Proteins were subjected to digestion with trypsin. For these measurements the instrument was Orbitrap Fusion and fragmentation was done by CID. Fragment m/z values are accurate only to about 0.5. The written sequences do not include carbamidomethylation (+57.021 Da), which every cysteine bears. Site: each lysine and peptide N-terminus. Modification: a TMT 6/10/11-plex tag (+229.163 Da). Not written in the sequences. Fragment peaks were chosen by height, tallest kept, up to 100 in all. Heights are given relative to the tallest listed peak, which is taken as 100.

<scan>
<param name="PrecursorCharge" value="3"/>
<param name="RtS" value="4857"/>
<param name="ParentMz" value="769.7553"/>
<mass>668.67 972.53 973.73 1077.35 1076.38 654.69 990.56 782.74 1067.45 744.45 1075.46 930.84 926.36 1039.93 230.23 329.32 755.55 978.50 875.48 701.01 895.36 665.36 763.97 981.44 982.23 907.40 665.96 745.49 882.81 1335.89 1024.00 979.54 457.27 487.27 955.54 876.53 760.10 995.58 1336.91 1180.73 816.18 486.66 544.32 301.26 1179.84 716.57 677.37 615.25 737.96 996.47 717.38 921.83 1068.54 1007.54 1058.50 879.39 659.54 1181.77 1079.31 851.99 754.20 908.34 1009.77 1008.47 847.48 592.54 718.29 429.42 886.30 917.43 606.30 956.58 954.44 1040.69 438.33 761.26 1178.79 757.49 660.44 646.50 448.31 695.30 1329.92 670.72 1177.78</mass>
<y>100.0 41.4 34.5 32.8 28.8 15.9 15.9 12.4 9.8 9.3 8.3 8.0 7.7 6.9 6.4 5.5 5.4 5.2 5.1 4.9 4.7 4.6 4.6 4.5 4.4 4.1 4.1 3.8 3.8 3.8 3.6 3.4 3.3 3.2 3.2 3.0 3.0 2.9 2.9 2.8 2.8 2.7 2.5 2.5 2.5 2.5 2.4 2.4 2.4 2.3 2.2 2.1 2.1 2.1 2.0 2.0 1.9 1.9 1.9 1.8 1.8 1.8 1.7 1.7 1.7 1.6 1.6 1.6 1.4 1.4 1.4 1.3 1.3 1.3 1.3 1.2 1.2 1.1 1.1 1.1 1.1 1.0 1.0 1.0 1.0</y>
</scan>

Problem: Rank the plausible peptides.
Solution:
1. VQSAEYAKPPTASAWSR: very high

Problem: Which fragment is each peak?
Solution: 677.37 [y6]; 875.48 [y8 +PT]; 972.53 [y9 +P]; 665.36 [y10++ +K]; 701.01 [y11++ +A]; 782.74 [y12++ +Y]; 329.32 [b1 +V]; 457.27 [b2 +Q]; 544.32 [b3 +S]; 615.25 [b4 +A]; 744.45 [b5 +E]; 907.40 [b6 +Y]; 978.50 [b7 +A]; 1335.89 [b8 +K]; 668.67 [b8++]; 816.18 [b11++ +PPT]; 930.84 [b14++ +ASA]; 1067.45 [b16++ +WS]; 955.54 [y9-NH3]; 301.26 [a1]; 654.69 [y16-H2O+++ or y16-NH3+++]; 745.49 [b5 isotope]; 876.53 [y8 isotope]; 908.34 [b6 isotope]; 956.58 [y9-NH3 isotope]; 979.54 [b7 isotope]; 1336.91 [b8 isotope]

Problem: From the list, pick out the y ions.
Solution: y6, y8, y9, y10, y11 and y12.